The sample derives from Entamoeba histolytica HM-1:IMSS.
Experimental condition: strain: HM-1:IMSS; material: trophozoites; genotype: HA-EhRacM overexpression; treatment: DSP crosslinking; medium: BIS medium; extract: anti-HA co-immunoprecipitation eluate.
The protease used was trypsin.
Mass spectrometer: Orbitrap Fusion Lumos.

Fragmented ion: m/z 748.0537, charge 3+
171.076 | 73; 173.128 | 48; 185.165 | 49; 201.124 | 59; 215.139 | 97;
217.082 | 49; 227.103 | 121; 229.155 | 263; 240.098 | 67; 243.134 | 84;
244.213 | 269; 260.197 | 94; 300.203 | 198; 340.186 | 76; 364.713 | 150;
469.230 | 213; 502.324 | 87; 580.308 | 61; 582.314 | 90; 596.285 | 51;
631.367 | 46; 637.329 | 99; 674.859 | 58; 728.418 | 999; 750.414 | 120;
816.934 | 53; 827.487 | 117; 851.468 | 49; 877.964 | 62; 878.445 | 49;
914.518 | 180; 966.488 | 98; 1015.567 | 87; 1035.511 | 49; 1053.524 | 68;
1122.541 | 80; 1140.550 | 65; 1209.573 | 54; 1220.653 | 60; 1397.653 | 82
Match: LSEIHGITDSSSTSVPELELK (confident)
Modified residues: none; Calculated monoisotopic mass: 2241.1376 Da; Precursor mass error: +0.7 ppm; Organism: Entamoeba histolytica; Order not fixed by the main ion series: L1-S2, E3-H5, L18-E19, L20-K21
What each peak is: 260.197 y_2, 502.324 y_4, 631.367 y_5, 728.418 y_6, 364.713 y_6^2+, 827.487 y_7, 914.518 y_8, 1015.567 y_9, 201.124 b_2, 580.308 b_5, 637.329 b_6, 750.414 b_7, 851.468 b_8, 966.488 b_9, 1053.524 b_10, 1140.550 b_11, 1035.511 b_10-H2O, 1122.541 b_11-H2O, 1209.573 b_12-H2O, 1397.653 b_14-H2O, 173.128 a_2, 215.139 internal IT, 217.082 internal SE, 227.103 internal PE, 243.134 internal EI, 340.186 internal PEL, 469.230 internal PELE, 582.314 internal PELEL